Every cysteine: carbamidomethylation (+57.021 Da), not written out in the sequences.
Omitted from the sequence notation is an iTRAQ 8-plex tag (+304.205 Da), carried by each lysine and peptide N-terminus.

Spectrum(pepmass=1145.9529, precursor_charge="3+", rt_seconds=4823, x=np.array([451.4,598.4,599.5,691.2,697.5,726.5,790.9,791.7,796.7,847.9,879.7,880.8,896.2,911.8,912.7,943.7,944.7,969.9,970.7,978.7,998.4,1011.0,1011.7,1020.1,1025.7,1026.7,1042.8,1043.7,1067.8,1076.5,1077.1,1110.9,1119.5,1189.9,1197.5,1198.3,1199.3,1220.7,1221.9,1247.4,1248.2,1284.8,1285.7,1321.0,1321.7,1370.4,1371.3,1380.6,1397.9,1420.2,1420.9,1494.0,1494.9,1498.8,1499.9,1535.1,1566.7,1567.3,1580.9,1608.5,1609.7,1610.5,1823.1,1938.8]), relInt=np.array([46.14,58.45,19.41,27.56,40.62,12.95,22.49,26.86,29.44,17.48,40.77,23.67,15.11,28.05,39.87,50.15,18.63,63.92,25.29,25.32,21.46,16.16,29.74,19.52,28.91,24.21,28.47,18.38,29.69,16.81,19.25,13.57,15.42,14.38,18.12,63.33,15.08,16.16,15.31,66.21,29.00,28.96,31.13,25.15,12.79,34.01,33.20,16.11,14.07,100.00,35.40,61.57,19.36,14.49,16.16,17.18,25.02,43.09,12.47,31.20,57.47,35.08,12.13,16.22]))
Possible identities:
1) SSKNPEEAELEDTLNQVM[Oxidation]VVFK | secure
Formula: C129[13C]21H247N36[15N]3O49S
Precursor error: -0.1 ppm
Source protein: Cullin-1 (Cul1, A0A8I5Y0H0)
Fragment assignments: y1 451.4; y2 598.4; y3 697.5; y4 796.7; y5 943.7; y6 1042.8; y8 1284.8; y9 1397.9; y10 1498.8; b4 1025.7; b7(2+) 691.2; b8(2+) 726.5; b9 1580.9; b10(2+) 847.9; b11 1823.1; b12(2+) 969.9; b14(2+) 1076.5; b17(2+) 1247.4; b18(2+) 1321.0; b19(2+) 1370.4; b20(2+) 1420.2; b14-H2O(2+) 1067.8; y2+i 599.5; y5+i 944.7; y6+i 1043.7; y10+i 1499.9

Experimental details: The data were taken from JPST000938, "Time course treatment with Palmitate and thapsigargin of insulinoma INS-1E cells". Organism(s): Rattus rattus. The enzyme used for digestion was trypsin. Acquisition: CID on LTQ Orbitrap Velos. Low-resolution MS/MS; allow 0.5 m/z on fragment masses.